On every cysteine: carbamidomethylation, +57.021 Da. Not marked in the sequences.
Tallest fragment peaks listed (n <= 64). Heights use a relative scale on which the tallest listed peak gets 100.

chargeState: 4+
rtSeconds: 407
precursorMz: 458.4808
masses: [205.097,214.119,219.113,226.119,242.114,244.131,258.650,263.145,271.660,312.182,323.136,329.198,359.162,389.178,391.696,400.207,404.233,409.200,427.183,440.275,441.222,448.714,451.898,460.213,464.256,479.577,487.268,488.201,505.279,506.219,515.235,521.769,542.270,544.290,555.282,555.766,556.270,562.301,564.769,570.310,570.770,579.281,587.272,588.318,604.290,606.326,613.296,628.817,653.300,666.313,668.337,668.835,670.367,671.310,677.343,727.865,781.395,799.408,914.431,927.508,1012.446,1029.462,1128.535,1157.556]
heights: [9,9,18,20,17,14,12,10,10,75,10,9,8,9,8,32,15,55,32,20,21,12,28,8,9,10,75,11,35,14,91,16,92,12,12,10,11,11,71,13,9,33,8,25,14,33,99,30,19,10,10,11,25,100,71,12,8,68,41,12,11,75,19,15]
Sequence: KAFGTTPVDDKETEHR (99%)
Precursor mass error: +1.8 ppm
Matched intensity: 71%
Bond coverage: 11 of 15
Precursor neutral mass: 1829.894 Da
Labelled peaks:
205.10: internal FG
219.11: internal AF
244.13: internal DK
312.18: y(2)
329.20: b(3)-18
391.70: y(6)-17(2+)
400.21: y(6)(2+)
404.23: b(4)
409.20: y(10)(3+)
427.18: internal PVDD
441.22: y(3)
448.71: y(7)-18(2+)
487.27: b(5)-18
488.20: internal DDKE
505.28: b(5)
515.24: y(8)(2+)
542.27: y(4)
555.28: internal PVDDK
555.77: y(9)-18(2+)
556.27: y(9)-18(2+) iso1
564.77: y(9)(2+)
588.32: b(6)-18
604.29: y(10)-18(2+)
606.33: b(6)
613.30: y(10)(2+)
653.30: y(5)-18
671.31: y(5)
781.40: y(6)-18
799.41: y(6)
914.43: y(7)
1029.46: y(8)
1128.54: y(9)

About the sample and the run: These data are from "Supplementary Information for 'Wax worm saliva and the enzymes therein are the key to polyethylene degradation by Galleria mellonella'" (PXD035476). Material from Galleria mellonella was analysed. Conditions of this sample: material: saliva; time: larva; medium: beeswax. Protease: trypsin. These spectra were measured on Q Exactive HF.